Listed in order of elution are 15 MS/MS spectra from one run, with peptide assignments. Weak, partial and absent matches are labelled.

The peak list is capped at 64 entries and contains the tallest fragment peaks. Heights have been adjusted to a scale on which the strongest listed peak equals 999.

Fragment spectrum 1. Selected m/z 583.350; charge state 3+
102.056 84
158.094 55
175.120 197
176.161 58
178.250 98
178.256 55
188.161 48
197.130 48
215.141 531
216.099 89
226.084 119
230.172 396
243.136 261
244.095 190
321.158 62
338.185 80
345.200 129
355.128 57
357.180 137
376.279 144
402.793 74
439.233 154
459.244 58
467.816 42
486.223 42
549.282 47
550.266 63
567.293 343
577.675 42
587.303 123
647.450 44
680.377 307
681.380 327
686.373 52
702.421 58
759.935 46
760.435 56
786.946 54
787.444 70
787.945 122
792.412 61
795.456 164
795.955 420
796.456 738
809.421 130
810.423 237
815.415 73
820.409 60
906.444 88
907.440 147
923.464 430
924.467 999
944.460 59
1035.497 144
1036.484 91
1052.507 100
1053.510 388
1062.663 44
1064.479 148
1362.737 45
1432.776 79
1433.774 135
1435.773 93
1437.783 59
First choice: (+229.16)-DNQVEEAK(+229.16)K(+229.16), probability 0.90
Peak assignments:
imm(E): 102.06
whole tag: 230.17
b1: 345.20
y1: 376.28
y3^2: 402.79
b2: 459.24
prec-17^3: 577.68
b3: 587.30
b4: 686.37
y8^2: 702.42
b5: 815.42
b6: 944.46
y5: 1062.66

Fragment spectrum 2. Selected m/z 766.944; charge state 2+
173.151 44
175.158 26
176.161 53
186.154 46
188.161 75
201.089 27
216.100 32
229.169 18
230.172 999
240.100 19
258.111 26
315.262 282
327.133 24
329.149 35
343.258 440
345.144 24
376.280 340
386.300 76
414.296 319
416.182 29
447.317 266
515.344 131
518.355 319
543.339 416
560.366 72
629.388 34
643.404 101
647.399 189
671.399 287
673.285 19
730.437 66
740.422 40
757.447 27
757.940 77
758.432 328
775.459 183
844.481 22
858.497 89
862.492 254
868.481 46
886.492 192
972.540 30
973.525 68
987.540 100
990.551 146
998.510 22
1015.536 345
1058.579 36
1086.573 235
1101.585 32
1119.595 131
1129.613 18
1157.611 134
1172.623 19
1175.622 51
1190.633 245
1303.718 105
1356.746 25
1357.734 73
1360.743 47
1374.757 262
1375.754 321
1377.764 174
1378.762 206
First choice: (+229.16)-LAEQSQEAAK(+229.16), probability 0.99
Peak assignments:
int. AE: 201.09
int. QS: 216.10
whole tag: 230.17
int. EQ-18: 240.10
int. EQ: 258.11
a1: 315.26
int. EQS-18: 327.13
int. AEQ: 329.15
b1: 343.26
int. EQS: 345.14
y1: 376.28
a2: 386.30
b2: 414.30
int. AEQS: 416.18
y2: 447.32
a3: 515.34
y3: 518.36
b3: 543.34
y4-18: 629.39
a4: 643.40
y4: 647.40
b4: 671.40
a5: 730.44
b5-18: 740.42
y5-18: 757.45
prec-18^2: 757.94
b5: 758.43
y5: 775.46
y6-18: 844.48
a6: 858.50
y6: 862.49
b6-18: 868.48
b6: 886.49
y7-18: 972.54
y7-17: 973.53
a7: 987.54
y7: 990.55
b7-17: 998.51
b7: 1015.54
a8: 1058.58
b8: 1086.57
y8-18: 1101.59
y8: 1119.60
a9: 1129.61
b9: 1157.61
y9-18: 1172.62
y9: 1190.63

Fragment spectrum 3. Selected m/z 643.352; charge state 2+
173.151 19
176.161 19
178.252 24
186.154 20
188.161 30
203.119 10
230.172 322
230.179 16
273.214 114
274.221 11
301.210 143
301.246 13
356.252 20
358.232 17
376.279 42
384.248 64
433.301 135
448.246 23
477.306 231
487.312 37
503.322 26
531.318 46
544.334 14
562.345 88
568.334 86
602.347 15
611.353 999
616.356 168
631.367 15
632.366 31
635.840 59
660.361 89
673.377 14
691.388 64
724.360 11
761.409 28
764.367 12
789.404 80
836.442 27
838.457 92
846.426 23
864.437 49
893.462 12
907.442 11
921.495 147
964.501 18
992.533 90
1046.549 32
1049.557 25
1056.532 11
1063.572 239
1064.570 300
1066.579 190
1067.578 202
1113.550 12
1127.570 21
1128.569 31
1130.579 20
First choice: (+229.16)-AM(+15.99)FEEGK(+229.16), probability 0.99
Peak assignments:
whole tag: 230.17
a1: 273.21
b1: 301.21
y1: 376.28
b2-64: 384.25
y2: 433.30
b2: 448.25
b3-64: 531.32
y3-18: 544.33
y3: 562.35
prec-64^2: 611.35
b4-64: 660.36
y4-18: 673.38
y4: 691.39
b4: 724.36
b5-64: 789.40
y5: 838.46
b6-64: 846.43
y6-64: 921.50

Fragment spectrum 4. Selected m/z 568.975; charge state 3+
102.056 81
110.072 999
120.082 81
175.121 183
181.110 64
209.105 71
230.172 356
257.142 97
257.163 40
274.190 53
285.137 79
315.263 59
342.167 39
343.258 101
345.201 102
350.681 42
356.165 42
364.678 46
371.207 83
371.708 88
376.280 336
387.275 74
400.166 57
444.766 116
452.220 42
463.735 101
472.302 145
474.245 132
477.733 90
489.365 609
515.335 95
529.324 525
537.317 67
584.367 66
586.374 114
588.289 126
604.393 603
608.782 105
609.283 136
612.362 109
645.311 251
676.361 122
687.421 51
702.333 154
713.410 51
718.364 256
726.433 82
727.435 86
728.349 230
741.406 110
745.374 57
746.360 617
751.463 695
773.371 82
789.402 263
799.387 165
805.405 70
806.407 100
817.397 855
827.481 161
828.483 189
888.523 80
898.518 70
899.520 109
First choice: (+229.16)-DENGTAHFDLK(+229.16), probability 0.99
Peak assignments:
imm(E): 102.06
imm(H): 110.07
imm(F): 120.08
int. AH-28: 181.11
int. AH: 209.11
whole tag: 230.17
int. HF-28: 257.14
int. HF: 285.14
b1: 345.20
y1: 376.28
int. HFD: 400.17
y5^2: 444.77
b2: 474.25
b7^2: 477.73
y2: 489.37
b3: 588.29
y3: 604.39
b9^2: 608.78
b9^2 M+1: 609.28
b4: 645.31
a5: 718.36
b5-18: 728.35
b5: 746.36
y4: 751.46
a6: 789.40
b6-18: 799.39
b6: 817.40
y5: 888.52

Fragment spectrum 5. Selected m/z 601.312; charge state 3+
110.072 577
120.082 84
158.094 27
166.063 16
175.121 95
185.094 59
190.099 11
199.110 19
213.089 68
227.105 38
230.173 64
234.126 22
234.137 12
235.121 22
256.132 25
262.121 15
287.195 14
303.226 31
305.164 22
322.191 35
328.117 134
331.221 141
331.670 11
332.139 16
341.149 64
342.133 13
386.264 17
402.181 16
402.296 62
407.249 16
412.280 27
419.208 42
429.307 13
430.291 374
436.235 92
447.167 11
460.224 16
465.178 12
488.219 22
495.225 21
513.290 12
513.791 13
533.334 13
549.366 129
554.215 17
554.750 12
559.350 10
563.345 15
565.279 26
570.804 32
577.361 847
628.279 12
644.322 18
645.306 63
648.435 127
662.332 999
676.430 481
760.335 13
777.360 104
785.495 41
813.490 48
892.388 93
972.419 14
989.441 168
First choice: (+229.16)-TVFVHPDDPENFR, probability 0.99
Peak assignments:
imm(H): 110.07
imm(F): 120.08
y1-17: 158.09
y1: 175.12
int. PD-28: 185.09
int. PE-28: 199.11
int. PD: 213.09
int. PE: 227.11
whole tag: 230.17
int. NF-28: 234.13
int. HP: 235.12
int. NF: 262.12
a1: 303.23
y2-17: 305.16
y2: 322.19
int. PDD: 328.12
b1: 331.22
y5^2: 331.67
int. PEN: 341.15
int. DPE: 342.13
a2: 402.30
b5^2: 407.25
b2-18: 412.28
y3-17: 419.21
b2: 430.29
y3: 436.24
int. HPDD: 465.18
int. PENF: 488.22
y8^2: 495.23
b7^2: 513.29
b7^2 M+1: 513.79
a3: 549.37
int. PDDPE: 554.22
y9-18^2: 554.75
b3-18: 559.35
y4: 565.28
b8^2: 570.80
b3: 577.36
y5-18: 644.32
y5-17: 645.31
a4: 648.44
y5: 662.33
b4: 676.43
y6-17: 760.34
y6: 777.36
a5: 785.50
b5: 813.49
y7: 892.39
y8-17: 972.42
y8: 989.44

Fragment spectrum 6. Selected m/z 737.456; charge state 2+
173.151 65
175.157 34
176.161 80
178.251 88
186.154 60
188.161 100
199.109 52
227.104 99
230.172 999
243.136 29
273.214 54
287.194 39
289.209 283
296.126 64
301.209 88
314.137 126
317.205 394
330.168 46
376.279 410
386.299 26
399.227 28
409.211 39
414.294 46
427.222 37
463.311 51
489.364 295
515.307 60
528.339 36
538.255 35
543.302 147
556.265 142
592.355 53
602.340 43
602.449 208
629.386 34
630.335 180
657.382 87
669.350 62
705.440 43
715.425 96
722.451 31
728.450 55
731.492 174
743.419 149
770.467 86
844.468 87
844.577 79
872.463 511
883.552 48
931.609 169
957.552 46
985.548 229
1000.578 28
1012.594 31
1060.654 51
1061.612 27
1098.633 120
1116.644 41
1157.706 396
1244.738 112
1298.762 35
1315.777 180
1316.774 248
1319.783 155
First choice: (+229.16)-SPESLEILK(+229.16), probability 0.99
Peak assignments:
int. PE-28: 199.11
int. PE: 227.10
whole tag: 230.17
int. LE: 243.14
a1: 289.21
int. PES-18: 296.13
int. PES: 314.14
b1: 317.21
int. ESL: 330.17
y1: 376.28
int. PESL: 427.22
y2: 489.36
a3: 515.31
b3: 543.30
int. PESLE: 556.27
a4: 602.34
y3: 602.45
b4: 630.34
int. PESLEI: 669.35
a5: 715.43
prec-18^2: 728.45
y4: 731.49
b5: 743.42
a6: 844.47
y5: 844.58
b6: 872.46
y6: 931.61
a7: 957.55
b7: 985.55
y7: 1060.65
b8: 1098.63
y8: 1157.71

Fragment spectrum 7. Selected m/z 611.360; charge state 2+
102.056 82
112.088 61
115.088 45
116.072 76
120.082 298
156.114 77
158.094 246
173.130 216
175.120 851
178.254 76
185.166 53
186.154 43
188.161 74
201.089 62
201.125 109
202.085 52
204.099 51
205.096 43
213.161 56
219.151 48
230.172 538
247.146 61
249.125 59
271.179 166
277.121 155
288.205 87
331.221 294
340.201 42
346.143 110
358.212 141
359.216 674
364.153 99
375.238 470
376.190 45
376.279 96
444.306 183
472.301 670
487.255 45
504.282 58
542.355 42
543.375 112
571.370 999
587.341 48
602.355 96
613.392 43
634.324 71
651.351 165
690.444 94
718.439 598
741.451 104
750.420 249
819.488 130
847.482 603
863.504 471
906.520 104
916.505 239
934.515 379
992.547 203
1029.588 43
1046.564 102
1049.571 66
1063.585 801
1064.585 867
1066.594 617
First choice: (+229.16)-EIVFESLR, probability 0.99
Peak assignments:
imm(E): 102.06
imm(R-17): 112.09
imm(F): 120.08
y1-17: 158.09
int. SL-28: 173.13
y1: 175.12
int. IV-28: 185.17
int. SL: 201.13
int. IV: 213.16
int. VF-28: 219.15
whole tag: 230.17
int. VF: 247.15
int. FE-28: 249.13
y2-17: 271.18
int. FE: 277.12
y2: 288.21
a1: 331.22
int. FES-18: 346.14
y3-17: 358.21
b1: 359.22
int. FES: 364.15
y3: 375.24
int. VFE: 376.19
a2: 444.31
b2: 472.30
y4-17: 487.26
y4: 504.28
a3: 543.38
b3: 571.37
prec-18^2: 602.36
y5-17: 634.32
y5: 651.35
a4: 690.44
b4: 718.44
y6: 750.42
a5: 819.49
b5: 847.48
y7: 863.50
a6: 906.52
b6-18: 916.51
b6: 934.52
b7-18: 1029.59

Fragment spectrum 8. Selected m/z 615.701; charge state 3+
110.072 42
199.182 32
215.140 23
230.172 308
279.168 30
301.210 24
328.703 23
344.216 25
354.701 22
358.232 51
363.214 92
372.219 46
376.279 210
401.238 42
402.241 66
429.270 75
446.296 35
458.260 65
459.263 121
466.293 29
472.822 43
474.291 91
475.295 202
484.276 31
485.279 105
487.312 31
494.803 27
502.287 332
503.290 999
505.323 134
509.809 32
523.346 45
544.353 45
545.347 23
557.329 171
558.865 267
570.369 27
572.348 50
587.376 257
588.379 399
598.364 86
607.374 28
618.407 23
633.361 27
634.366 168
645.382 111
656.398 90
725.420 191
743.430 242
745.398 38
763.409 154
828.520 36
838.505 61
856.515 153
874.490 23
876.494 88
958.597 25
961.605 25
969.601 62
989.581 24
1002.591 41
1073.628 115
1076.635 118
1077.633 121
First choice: (+229.16)-QAQVSILLEEEK(+229.16), probability 0.99
Peak assignments:
whole tag: 230.17
b1: 358.23
y1: 376.28
b2: 429.27
y2-18: 487.31
y2: 505.32
b3: 557.33
y3: 634.37
b4: 656.40
b5-18: 725.42
b5: 743.43
y4-18: 745.40
y4: 763.41
a6: 828.52
b6-18: 838.51
b6: 856.52
y5: 876.49
b7: 969.60
y6: 989.58

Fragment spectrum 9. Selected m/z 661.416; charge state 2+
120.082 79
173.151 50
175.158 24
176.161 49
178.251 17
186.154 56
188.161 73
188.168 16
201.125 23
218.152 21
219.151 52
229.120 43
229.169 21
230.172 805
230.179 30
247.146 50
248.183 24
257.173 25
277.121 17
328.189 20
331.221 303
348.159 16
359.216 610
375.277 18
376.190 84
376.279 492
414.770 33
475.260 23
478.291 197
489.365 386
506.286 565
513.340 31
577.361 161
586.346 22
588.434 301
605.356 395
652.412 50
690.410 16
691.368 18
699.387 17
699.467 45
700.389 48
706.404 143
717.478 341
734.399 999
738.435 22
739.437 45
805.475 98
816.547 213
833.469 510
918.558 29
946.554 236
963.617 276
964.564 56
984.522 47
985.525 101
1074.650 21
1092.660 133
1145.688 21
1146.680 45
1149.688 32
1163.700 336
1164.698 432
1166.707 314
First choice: (+229.16)-EFVEVLK(+229.16), probability 0.99
Peak assignments:
imm(F): 120.08
int. VE-28: 201.13
int. FV-28: 219.15
int. VE: 229.12
whole tag: 230.17
int. FV: 247.15
int. VEV: 328.19
a1: 331.22
b1: 359.22
int. FVE: 376.19
y1: 376.28
int. FVEV: 475.26
a2: 478.29
y2: 489.37
b2: 506.29
a3: 577.36
y3: 588.43
b3: 605.36
prec-18^2: 652.41
y4-18: 699.47
a4: 706.40
y4: 717.48
b4: 734.40
a5: 805.48
y5: 816.55
b5: 833.47
a6: 918.56
b6: 946.55
y6: 963.62
Probable co-eluting peptide: (+229.16)-LQDNIGDIFPEHK(+229.16), 3+, precursor 662.04. Ions: y2 513.34, b3 586.35, b4 700.39, y4 739.44, b7 985.53

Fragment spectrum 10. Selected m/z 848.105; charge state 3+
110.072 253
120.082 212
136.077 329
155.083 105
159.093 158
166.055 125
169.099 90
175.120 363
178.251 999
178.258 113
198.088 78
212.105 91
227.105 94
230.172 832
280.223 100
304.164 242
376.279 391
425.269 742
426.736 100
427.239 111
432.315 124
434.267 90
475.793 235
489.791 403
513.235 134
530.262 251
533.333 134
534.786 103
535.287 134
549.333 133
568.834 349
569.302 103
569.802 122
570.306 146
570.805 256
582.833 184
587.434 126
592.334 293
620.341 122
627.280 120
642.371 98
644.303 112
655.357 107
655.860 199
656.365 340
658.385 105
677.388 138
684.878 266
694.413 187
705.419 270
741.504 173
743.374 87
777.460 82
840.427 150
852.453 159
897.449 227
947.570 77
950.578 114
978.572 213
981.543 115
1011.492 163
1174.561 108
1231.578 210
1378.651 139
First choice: (+229.16)-K(+229.16)FDEWFGYNGPVNPEER, probability 0.99
Peak assignments:
imm(F): 120.08
imm(Y): 136.08
int. GP: 155.08
imm(W): 159.09
y1: 175.12
int. NP: 212.11
int. PE: 227.11
whole tag: 230.17
y2: 304.16
b3^2: 425.27
b4^2: 489.79
y4-17: 513.24
y4: 530.26
b5^2: 582.83
b1: 587.43
y5-17: 627.28
y5: 644.30
b6^2: 656.37
b7^2: 684.88
y6: 743.37
y7: 840.43
y8: 897.45
a4: 950.58
b4: 978.57
y9: 1011.49
y10: 1174.56
y11: 1231.58
y12: 1378.65

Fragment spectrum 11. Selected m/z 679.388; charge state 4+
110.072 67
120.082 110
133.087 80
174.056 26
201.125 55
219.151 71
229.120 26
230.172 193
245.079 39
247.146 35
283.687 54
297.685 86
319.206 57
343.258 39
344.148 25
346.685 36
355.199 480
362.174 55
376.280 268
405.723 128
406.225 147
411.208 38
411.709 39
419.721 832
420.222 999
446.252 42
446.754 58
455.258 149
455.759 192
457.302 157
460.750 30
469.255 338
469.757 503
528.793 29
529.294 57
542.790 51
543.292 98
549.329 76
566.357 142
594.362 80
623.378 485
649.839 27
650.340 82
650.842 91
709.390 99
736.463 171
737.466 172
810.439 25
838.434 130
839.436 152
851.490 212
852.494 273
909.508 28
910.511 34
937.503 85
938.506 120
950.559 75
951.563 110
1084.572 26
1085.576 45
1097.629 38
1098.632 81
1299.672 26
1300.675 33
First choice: (+229.16)-IVGVSLDEYQFM(+15.99)PADK(+229.16)AK(+229.16), probability 0.60; something unlisted, probability 0.40
Peak assignments:
imm(F): 120.08
whole tag: 230.17
b1: 343.26
y1: 376.28

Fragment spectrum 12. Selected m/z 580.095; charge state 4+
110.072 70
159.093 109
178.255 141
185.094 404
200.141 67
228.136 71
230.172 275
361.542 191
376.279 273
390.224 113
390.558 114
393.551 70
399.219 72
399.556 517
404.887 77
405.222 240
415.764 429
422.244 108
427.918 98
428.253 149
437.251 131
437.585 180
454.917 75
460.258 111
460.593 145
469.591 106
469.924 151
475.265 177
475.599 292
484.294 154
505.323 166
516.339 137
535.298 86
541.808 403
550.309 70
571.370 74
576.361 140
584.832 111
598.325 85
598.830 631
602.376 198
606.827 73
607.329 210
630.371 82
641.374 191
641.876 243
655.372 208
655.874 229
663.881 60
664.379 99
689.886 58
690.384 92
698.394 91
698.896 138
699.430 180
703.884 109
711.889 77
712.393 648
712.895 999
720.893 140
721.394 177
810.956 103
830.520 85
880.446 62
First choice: (+229.16)-VIEQIAANSTSATLIAEK(+229.16), probability 0.90
Peak assignments:
whole tag: 230.17
y1: 376.28
y2: 505.32
b3: 571.37
y3: 576.36
b4: 699.43

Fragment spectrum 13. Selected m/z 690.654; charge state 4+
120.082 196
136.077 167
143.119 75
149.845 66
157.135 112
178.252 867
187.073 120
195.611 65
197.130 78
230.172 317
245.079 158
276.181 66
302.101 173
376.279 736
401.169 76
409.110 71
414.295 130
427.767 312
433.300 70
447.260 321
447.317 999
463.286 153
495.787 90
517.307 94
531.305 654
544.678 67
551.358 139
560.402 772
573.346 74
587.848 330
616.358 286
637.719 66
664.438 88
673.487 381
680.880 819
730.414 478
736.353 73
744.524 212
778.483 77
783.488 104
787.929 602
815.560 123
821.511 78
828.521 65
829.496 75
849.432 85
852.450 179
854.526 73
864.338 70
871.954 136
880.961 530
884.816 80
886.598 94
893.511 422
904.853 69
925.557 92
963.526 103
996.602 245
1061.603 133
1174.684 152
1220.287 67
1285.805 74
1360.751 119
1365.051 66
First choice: (+229.16)-AIHINDPALGEVDEGIAAAILAK(+229.16), probability 0.99
Peak assignments:
int. GE: 187.07
whole tag: 230.17
int. DE: 245.08
b3^2: 276.18
int. DEG: 302.10
y1: 376.28
int. GEVD: 401.17
b2: 414.30
b6^2: 447.26
y2: 447.32
b7^2: 495.79
b8^2: 531.31
b3: 551.36
y3: 560.40
b9^2: 587.85
b10^2: 616.36
b4: 664.44
y4: 673.49
b11^2: 680.88
b12^2: 730.41
y5: 744.52
b5: 778.48
b13^2: 787.93
y6: 815.56
b14^2: 852.45
b15-18^2: 871.95
b15^2: 880.96
y7: 886.60
b6: 893.51
b8: 1061.60
b9: 1174.68
b11: 1360.75

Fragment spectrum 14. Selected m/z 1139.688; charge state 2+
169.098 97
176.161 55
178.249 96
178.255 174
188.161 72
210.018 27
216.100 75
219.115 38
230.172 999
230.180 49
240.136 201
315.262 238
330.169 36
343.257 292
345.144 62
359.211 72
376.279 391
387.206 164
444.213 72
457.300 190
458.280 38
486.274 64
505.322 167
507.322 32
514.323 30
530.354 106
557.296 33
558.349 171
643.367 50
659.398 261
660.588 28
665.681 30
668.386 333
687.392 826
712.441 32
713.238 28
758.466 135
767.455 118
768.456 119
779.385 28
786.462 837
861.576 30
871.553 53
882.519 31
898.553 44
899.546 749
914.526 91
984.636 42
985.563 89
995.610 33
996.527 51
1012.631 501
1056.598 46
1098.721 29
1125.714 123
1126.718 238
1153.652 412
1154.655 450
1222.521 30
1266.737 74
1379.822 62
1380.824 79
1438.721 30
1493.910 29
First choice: (+229.16)-INTEVILLPAAFVYEK(+229.16), probability 0.99
Peak assignments:
int. PA: 169.10
int. NT: 216.10
int. AF: 219.12
whole tag: 230.17
int. PAA: 240.14
a1: 315.26
int. TEV: 330.17
b1: 343.26
int. NTE: 345.14
y1: 376.28
int. PAAF: 387.21
int. NTEV: 444.21
b2: 457.30
int. PAAFV: 486.27
y2: 505.32
a3: 530.35
b3: 558.35
a4: 659.40
y3: 668.39
b4: 687.39
a5: 758.47
y4: 767.46
b5-18: 768.46
b5: 786.46
a6: 871.55
b6-17: 882.52
b6: 899.55
y5: 914.53
a7: 984.64
y6: 985.56
b7-17: 995.61
b7: 1012.63
y7: 1056.60
b8: 1125.71
y8: 1153.65
y8 M+1: 1154.66
y9: 1266.74
y10: 1379.82
y10 M+1: 1380.82
b12-18: 1493.91

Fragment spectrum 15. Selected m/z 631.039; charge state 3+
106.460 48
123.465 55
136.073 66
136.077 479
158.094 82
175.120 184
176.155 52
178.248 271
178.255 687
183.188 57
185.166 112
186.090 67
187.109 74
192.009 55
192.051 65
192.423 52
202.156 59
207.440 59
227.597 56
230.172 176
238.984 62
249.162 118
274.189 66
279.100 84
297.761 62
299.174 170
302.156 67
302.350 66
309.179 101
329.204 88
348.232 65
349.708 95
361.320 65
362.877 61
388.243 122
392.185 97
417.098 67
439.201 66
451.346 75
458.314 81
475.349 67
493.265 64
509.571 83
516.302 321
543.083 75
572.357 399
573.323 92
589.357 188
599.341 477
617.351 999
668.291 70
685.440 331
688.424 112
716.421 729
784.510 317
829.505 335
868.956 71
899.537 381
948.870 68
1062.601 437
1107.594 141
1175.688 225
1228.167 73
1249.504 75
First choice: (+229.16)-ASQTVLYDVLNALVR, probability 0.99
Peak assignments:
imm(Y): 136.08
y1-17: 158.09
y1: 175.12
int. NA: 186.09
whole tag: 230.17
y2: 274.19
int. YD: 279.10
int. LNA: 299.17
b2: 388.24
int. LYD: 392.19
y4: 458.31
b3: 516.30
y5: 572.36
a4: 589.36
b4-18: 599.34
b4: 617.35
y6: 685.44
a5: 688.42
b5: 716.42
y7: 784.51
b6: 829.51
y8: 899.54
y9: 1062.60
b8: 1107.59
y10: 1175.69

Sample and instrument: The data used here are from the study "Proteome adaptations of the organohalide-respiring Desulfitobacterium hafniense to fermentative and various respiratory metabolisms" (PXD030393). The sample is from Desulfitobacterium hafniense DCB-2. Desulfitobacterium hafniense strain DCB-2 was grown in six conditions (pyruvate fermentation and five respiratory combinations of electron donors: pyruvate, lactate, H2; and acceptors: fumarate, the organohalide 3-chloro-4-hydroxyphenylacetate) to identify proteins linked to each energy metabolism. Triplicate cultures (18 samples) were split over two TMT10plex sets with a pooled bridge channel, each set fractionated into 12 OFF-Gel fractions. The proteins had been digested by trypsin. Instrument: Orbitrap Fusion Lumos, HCD.